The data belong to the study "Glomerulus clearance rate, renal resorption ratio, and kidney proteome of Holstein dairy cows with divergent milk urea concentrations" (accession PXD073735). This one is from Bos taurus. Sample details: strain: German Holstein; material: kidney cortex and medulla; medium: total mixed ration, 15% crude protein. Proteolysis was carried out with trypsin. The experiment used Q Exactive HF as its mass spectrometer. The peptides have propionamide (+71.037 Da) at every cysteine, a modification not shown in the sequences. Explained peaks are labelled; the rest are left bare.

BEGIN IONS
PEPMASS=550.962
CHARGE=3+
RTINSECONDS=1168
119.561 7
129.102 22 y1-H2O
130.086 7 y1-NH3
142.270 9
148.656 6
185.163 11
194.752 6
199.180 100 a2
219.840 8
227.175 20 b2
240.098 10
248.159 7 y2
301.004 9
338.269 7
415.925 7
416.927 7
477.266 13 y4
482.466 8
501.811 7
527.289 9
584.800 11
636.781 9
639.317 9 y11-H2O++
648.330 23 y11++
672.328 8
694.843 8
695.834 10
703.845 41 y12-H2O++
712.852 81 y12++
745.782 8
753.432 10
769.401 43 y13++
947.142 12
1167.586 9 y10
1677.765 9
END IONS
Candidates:
1. IIEQDGDKFKTQTK, high, 90%
Mods: none
Calculated mass: 1649.8625 Da
Matched intensity: 66%
Cleavages seen: 6 of 13
Observed mass: 1649.864 Da